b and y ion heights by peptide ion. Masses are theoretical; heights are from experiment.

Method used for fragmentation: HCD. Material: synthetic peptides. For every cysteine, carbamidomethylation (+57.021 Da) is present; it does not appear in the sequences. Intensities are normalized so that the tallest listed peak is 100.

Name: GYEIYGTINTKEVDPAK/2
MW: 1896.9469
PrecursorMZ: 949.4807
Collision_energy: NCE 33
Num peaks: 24
147.113 15 y1
218.150 11 y2
221.092 66 b2
315.203 76 y3
350.135 100 b3
430.230 13 y4
463.219 19 b4
529.298 4 y5
626.282 2 b5
636.843 7 y12 2+
658.341 12 y6
718.375 19 y13 2+
774.917 7 y14 2+
784.351 2 b7
786.436 9 y7
839.438 3 y15 2+
887.483 12 y8
1001.526 25 y9
1114.610 16 y10
1215.658 12 y11
1272.679 49 y12
1369.663 3 b12
1435.743 42 y13
1583.759 9 b14

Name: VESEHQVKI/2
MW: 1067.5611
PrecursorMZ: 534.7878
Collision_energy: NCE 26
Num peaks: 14
132.102 7 y1
229.118 67 b2
260.197 40 y2
316.150 8 b3
420.732 41 y7 2+
469.241 42 b8 2+
485.254 27 y8 2+
487.324 10 y4
582.252 11 b5
624.383 22 y5
710.310 27 b6
809.379 76 b7
840.457 100 y7
969.500 15 y8

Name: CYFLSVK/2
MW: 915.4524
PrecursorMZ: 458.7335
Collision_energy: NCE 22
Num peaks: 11
147.113 14 y1
246.181 6 y2
297.186 3 y5 2+
324.101 27 b2
333.213 23 y3
446.297 21 y4
471.170 13 b3
584.254 3 b4
593.366 100 y5
671.286 2 b5
756.429 20 y6

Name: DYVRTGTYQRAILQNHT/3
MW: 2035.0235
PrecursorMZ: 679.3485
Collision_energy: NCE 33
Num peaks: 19
120.066 3 y1
257.124 17 y2
279.098 8 b2
371.167 3 y3
534.267 3 b4
612.310 4 y5
620.807 7 b10 2+
622.331 1 y10 2+
656.326 6 b11 2+
692.336 3 b6
701.365 3 y12 2+
712.868 12 b12 2+
751.889 3 y13 2+
769.410 18 b13 2+
793.384 4 b7
833.439 43 b14 2+
890.460 100 b15 2+
956.447 3 b8
1084.506 1 b9

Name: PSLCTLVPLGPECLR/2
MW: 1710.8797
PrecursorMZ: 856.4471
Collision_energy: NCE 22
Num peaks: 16
298.176 2 b3
458.207 4 b4
559.254 3 b5
672.339 14 b6
674.329 3 y5
731.350 7 y6
764.405 1 y13 2+
771.407 54 b7
844.435 1 y7
941.487 100 y8
981.544 3 b9
1038.565 2 b10
1040.556 16 y9
1153.640 5 y10
1254.688 4 y11
1414.718 3 y12

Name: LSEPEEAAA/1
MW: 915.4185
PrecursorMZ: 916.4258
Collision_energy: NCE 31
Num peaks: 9
161.092 10 y2
201.123 5 b2
330.166 7 b3
361.172 10 y4
556.261 13 b5
587.267 100 y6
685.304 10 b6
756.341 18 b7
827.378 9 b8

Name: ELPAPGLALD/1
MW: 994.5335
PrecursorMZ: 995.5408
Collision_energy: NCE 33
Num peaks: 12
243.134 7 b2
247.129 3 y2
318.166 2 y3
340.187 7 b3
411.224 2 b4
565.298 4 b6
585.324 100 y6
656.361 4 y7
678.382 3 b7
749.419 8 b8
753.414 23 y8
862.503 2 b9

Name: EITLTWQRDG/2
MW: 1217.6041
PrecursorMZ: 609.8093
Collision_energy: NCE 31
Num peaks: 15
191.066 1 y2
243.134 24 b2
331.156 2 y5 2+
344.182 18 b3
347.167 16 y3
381.680 5 y6 2+
457.266 2 b4
475.226 29 y4
488.746 2 y8 2+
558.313 2 b5
572.293 3 b9 2+
661.305 63 y5
762.353 100 y6
875.437 30 y7
976.485 62 y8

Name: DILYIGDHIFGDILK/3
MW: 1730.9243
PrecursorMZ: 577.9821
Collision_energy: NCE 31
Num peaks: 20
147.113 33 y1
229.118 91 b2
260.197 24 y2
342.202 24 b3
373.281 18 y3
471.774 18 y8 2+
505.266 3 b4
529.287 6 y9 2+
545.329 12 y5
557.798 45 y10 2+
614.340 100 y11 2+
692.398 36 y6
695.872 91 y12 2+
752.414 94 y13 2+
805.482 18 y7
942.541 15 y8
1057.568 6 y9
1114.589 36 y10
1227.673 12 y11
1244.631 18 b11

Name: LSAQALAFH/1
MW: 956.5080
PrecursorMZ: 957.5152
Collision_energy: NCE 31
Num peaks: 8
156.077 100 y1
303.145 74 y2
374.182 59 y3
400.219 27 b4
471.256 28 b5
584.340 45 b6
655.377 44 b7
802.446 15 b8